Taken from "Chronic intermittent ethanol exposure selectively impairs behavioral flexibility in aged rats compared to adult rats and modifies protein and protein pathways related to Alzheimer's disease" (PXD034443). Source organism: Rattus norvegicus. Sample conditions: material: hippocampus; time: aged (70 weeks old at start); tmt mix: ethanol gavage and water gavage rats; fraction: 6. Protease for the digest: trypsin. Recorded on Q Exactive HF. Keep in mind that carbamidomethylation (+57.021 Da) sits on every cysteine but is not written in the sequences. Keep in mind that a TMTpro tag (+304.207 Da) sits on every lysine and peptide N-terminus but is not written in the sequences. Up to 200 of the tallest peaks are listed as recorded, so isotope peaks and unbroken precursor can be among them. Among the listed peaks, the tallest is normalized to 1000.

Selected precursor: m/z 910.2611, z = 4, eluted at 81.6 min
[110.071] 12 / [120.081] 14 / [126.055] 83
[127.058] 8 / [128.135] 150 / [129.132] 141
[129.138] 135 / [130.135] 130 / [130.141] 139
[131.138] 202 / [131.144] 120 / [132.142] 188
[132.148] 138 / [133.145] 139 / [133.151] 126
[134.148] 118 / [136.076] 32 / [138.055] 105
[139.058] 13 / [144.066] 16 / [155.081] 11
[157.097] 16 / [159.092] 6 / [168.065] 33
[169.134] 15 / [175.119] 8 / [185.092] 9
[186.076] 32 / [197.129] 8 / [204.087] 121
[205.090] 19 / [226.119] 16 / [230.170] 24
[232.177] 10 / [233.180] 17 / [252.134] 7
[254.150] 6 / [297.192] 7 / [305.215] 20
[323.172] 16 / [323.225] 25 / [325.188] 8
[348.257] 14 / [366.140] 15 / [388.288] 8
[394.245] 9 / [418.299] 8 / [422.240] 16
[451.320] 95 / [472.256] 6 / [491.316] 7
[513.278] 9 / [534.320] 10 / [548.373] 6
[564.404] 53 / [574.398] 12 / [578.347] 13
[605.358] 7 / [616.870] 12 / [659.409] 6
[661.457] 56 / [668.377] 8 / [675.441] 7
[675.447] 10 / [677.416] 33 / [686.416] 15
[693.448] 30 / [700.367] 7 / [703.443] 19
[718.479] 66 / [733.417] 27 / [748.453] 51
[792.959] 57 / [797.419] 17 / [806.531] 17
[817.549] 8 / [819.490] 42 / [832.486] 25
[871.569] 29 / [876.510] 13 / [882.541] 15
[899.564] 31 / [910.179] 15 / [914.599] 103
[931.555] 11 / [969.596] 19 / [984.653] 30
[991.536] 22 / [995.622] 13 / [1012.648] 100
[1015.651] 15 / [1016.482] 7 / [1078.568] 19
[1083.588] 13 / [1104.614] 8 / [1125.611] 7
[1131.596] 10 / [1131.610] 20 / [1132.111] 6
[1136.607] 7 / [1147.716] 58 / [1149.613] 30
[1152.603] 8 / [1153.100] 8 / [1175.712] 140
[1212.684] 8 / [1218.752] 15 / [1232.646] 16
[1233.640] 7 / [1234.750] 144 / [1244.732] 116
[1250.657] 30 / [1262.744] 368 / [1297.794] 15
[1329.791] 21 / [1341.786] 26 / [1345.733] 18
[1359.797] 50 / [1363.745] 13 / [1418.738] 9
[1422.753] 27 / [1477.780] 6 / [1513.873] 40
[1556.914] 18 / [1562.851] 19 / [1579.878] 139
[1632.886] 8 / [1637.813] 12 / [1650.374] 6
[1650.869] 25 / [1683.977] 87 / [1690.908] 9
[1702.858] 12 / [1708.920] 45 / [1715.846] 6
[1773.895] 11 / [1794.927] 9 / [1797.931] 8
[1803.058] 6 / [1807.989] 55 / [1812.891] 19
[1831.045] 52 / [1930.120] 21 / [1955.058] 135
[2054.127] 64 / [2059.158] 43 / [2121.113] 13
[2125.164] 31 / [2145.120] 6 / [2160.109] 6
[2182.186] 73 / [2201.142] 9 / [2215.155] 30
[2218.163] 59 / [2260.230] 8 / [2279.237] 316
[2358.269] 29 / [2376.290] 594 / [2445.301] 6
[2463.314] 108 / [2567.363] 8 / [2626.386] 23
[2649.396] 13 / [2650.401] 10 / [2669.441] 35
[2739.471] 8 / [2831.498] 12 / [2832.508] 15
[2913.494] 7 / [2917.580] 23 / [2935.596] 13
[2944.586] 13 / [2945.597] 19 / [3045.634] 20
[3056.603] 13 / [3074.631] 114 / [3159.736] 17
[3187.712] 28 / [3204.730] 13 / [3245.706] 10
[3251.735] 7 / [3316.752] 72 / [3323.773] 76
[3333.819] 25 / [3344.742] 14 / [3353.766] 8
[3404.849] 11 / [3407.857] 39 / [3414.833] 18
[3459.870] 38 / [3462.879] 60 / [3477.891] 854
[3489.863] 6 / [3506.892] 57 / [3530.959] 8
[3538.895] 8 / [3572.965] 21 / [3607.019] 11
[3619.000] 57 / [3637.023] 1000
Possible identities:
* LREPVLYSPPGAVFVEPNRNEYLELK (confident)
Mods: only the fixed ones | Elemental formula: C156[13C]14H267N37[15N]4O46 | Explained intensity: 57% | Cleavages seen: 21 of 25 | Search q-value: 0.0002 | From protein: SLIT and NTRK-like family, member 5 (Slitrk5, M0R9U3) | Residues: 911-936 | Organism: Rattus norvegicus | Neutral mass: 3637.015 Da | Order not shown by the fragments: P4-V5, P17-R19, N20-E21
Assigned peaks: 2376.290 -> y18; 1262.744 -> b8; 2279.237 -> y17; 131.138 -> reporter ion; 132.142 -> reporter ion; 128.135 -> reporter ion; 1234.750 -> a8; 129.132 -> reporter ion; 1175.712 -> b7; 1579.878 -> y10; 133.145 -> reporter ion; 130.141 -> reporter ion; 132.148 -> reporter ion; 129.138 -> reporter ion; 1955.058 -> y13; 130.135 -> reporter ion; 133.151 -> reporter ion; 131.144 -> reporter ion; 134.148 -> reporter ion; 1244.732 -> b8-H2O; 3074.631 -> b24; 2463.314 -> y19; 1012.648 -> b6; 451.320 -> y1; 1683.977 -> b13; 2182.186 -> y16; 2054.127 -> y14; 1147.716 -> a7; 792.959 -> b12++; 1807.989 -> y12; 564.404 -> y2; 1831.045 -> b14; 1359.797 -> b9; 1708.920 -> y11; 2059.158 -> b16; 1513.873 -> b11; 2669.441 -> b21; 136.076 -> immonium Y; 899.564 -> b5; 2125.164 -> y15; 693.448 -> y3; 984.653 -> a6; 2358.269 -> y18-H2O; 871.569 -> a5; 3187.712 -> b25; 1341.786 -> b9-H2O; 2626.386 -> y20; 2917.580 -> y23-H2O; 1930.120 -> b15; 305.215 -> whole tag; 1131.610 -> y17-NH3++; 969.596 -> y5; 703.443 -> b3; 1562.851 -> y10-NH3; 3159.736 -> a25; 806.531 -> y4; 323.172 -> int. PPGA; 422.240 -> int. PPGAV; 226.119 -> int. PGA; 157.097 -> int. SP-CO; 169.134 -> int. PV-CO; 882.541 -> b5-NH3; 686.416 -> b3-NH3; 120.081 -> immonium F; 995.622 -> b6-NH3; 2935.596 -> y23; 3056.603 -> b24-H2O; 574.398 -> b2; 155.081 -> int. PG; 675.447 -> a3; 1690.908 -> y11-H2O; 185.092 -> int. SP; 418.299 -> b1; 1212.684 -> y7; 2739.471 -> y21; 197.129 -> int. PV; 325.188 -> int. PGAV; 252.134 -> int. PPG; 675.441 -> y3-H2O; 1132.111 -> y17-NH3++ isotope; 2445.301 -> y19-H2O; 472.256 -> int. PGAVF; 1803.058 -> a14